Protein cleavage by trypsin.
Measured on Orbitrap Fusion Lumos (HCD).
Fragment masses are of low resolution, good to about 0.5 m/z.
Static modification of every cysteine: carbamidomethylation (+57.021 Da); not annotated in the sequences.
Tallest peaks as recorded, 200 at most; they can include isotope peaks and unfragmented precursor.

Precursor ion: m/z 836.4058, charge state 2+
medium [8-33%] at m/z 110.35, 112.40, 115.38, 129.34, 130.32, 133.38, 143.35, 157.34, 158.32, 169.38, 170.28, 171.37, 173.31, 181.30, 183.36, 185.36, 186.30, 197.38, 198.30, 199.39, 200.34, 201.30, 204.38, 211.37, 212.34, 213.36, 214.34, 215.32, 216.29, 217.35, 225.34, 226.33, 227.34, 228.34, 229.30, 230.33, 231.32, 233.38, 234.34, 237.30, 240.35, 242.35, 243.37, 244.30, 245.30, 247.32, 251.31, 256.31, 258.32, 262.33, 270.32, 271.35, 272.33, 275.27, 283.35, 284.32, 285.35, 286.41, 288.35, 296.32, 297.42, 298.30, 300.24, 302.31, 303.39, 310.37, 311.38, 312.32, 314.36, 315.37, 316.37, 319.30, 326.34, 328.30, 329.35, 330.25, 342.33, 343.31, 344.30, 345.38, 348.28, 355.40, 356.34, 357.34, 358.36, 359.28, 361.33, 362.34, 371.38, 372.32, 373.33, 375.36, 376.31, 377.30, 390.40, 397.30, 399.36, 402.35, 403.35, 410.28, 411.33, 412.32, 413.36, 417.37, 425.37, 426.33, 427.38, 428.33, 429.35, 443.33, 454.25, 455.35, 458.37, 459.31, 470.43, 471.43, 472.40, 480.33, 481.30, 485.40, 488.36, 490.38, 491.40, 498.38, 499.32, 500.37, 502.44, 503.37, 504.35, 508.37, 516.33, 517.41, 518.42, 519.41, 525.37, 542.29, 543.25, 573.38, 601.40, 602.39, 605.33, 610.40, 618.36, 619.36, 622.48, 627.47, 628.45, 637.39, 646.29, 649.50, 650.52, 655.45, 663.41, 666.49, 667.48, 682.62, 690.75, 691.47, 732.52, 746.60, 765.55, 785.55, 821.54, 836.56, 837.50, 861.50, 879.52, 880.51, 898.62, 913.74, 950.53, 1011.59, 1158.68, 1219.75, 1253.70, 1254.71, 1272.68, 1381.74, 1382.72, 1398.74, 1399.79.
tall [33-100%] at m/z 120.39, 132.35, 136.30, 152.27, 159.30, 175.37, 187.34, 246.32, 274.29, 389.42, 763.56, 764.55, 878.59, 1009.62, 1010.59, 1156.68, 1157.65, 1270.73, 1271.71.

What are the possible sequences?
SWQNFMDNFITIR, probability 99%

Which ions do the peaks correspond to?
159.30,imm(W)
175.37,y1
246.32,a2
270.32,y2-H2O
274.29,b2
288.35,y2
371.38,y3-H2O
372.32,y3-NH3
389.42,y3
402.35,b3
485.40,y4-NH3
488.36,a4
499.32,b4-NH3
502.44,y4
503.37,y4 isotope
516.33,b4
649.50,y5
650.52,y5 isotope
663.41,b5
763.56,y6
764.55,y6 isotope
878.59,y7
879.52,y7 isotope
1009.62,y8
1010.59,y8 isotope
1156.68,y9
1157.65,y9 isotope
1270.73,y10
1271.71,y10 isotope
1398.74,y11
1399.79,y11 isotope

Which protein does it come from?
Protein HemX (hemX, P09127), residues 249 to 261.

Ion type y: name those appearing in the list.
y1, y2, y3, y4, y5, y6, y7, y8, y9, y10 and y11.